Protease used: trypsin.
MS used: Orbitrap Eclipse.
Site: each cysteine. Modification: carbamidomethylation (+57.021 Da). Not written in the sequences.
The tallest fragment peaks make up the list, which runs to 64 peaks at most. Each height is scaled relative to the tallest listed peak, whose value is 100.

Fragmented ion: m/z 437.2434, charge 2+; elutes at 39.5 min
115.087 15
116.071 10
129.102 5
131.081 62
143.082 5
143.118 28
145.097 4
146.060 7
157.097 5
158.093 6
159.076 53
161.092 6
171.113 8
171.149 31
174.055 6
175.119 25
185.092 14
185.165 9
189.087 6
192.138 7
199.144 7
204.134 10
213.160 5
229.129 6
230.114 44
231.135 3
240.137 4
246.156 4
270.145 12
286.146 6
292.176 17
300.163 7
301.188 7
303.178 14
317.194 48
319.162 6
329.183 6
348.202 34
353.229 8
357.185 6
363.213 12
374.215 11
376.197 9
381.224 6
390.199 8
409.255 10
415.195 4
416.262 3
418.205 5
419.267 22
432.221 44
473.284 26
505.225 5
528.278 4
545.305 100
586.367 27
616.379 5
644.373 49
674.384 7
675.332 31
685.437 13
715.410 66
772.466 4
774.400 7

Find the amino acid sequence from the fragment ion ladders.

The 2+ precursor ion, m/z 437.2434, has neutral mass 872.472 Da.

y ions: C-terminus first, starting mass water plus a proton (19.018):
y1 175.119: +156.101 = R
y2 246.156: +71.037 = A
y3 317.194: +71.038 = A
y4 432.221: +115.027 = D
y5 545.305: +113.084 = L/I
y6 644.373: +99.068 = V
y7 715.410: +71.037 = A
Subtract the last y ion from the whole peptide (MH+): 158.07 = a gap, perhaps A + S, or G + T

b ions read from the N-terminal end; the starting point is a proton (1.007):
b2 159.076: +158.069 = a gap, perhaps A + S, or G + T
b3 230.114: +71.038 = A
b4 329.183: +99.069 = V

Result: <158.069>AVLDAAR, incomplete where a mass is shown. Mass does not tell L from I, so L stands for either.

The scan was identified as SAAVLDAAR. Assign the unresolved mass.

The gap of 158.069 is SA, calculated 158.069.
Peptide mass: 872.472 Da (calculated).

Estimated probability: 0.99
Marked peaks: y1 (175.12); y2 (246.16); y3 (317.19); y4 (432.22); y5 (545.31); y6 (644.37); y7 (715.41); b2 (159.08); b3 (230.11); b4 (329.18); y1-17 (158.09); y2-17 (229.13); y3-17 (300.16); y4-17 (415.20); y5-17 (528.28); a2 (131.08); a4 (301.19); int(AA-28) (115.09); int(AA) (143.08); int(AV-28) (143.12); int(AV) (171.11); int(VL-28) (185.17); int(VL) (213.16)
Likely interfering peptide: VVGLDADGK, 2+, precursor 437.24. Ions: b2 (199.14); y2 (204.13); y3 (319.16); y4 (390.20); y5 (505.23); y7 (675.33); y8 (774.40)